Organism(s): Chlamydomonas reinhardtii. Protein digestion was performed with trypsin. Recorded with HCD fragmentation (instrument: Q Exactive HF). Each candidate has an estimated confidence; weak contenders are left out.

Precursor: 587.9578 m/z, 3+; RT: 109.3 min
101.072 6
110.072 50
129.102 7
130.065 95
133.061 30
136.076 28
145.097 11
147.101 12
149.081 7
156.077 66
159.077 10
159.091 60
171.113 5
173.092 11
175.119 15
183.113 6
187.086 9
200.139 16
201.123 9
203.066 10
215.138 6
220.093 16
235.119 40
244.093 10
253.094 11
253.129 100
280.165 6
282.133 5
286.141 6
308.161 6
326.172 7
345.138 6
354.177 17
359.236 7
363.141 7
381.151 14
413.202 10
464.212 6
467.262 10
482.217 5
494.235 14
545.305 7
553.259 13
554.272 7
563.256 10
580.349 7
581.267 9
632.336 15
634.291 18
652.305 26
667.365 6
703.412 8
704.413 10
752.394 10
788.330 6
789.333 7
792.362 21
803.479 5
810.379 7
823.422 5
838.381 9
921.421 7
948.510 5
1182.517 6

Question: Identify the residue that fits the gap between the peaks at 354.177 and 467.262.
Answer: Gap: 113.085 | Match: leucine or isoleucine (L/I) | Residue mass: 113.084

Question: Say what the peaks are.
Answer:
ion	m/z
imm Q	101.072
imm H	110.072
TA-CO internal	145.097
y1	156.077
SA internal	159.077
imm W	159.091
TA internal	173.092
LS-H2O internal	183.113
LS internal	201.123
IT internal	215.138
y2-H2O	235.119
DQ internal	244.093
b2	253.094
y2	253.129
b5-H2O++	282.133
GDI internal	286.141
TAGD internal	345.138
y3	354.177
b3-H2O	363.141
b3	381.151
y4	467.262
b4	494.235
b5-H2O	563.256
y5	580.349
b5	581.267
b6-H2O	634.291
b6	652.305
y7	752.394
b7	838.381
b8-H2O	921.421
b11	1182.517

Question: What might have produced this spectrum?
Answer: HDQLSAWTAGDIITPH
Conf.: 99%

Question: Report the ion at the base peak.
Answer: The peak at m/z 253.129 is assigned to y2, which represents the last 2 residues (PH), charge 1+.

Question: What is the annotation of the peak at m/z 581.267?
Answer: m/z 581.267 is identified as b5, representing the first 5 residues (HDQLS), charge 1+.

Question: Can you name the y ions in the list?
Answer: y1, y2, y3, y4, y5 and y7.

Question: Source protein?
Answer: Dynein alpha chain, flagellar outer arm (ODA11, Q39610), residues 4332 to 4347 (not unique: other genes encoding it, 1).